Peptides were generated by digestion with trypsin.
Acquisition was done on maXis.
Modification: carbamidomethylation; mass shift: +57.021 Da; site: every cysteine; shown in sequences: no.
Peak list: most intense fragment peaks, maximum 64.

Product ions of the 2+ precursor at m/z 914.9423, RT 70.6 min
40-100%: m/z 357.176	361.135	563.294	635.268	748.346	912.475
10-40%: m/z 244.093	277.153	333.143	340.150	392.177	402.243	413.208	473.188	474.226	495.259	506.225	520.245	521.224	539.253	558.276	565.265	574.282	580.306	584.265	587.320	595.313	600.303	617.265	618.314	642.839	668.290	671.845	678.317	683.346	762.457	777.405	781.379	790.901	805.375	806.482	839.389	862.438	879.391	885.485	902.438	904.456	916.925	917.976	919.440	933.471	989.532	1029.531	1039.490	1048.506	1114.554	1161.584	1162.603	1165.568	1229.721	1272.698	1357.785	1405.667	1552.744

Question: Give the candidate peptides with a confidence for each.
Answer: {"YLFDEIDAALDPQYR": "very high, 99%"}

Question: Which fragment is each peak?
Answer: 277.153: b2 | 473.188: internal DEID | 539.253: b4 | 563.294: y4 | 668.290: b5 | 678.317: y5 | 781.379: b6 | 862.438: y7 | 933.471: y8 | 1048.506: y9 | 1161.584: y10 | 1405.667: y12 | 1552.744: y13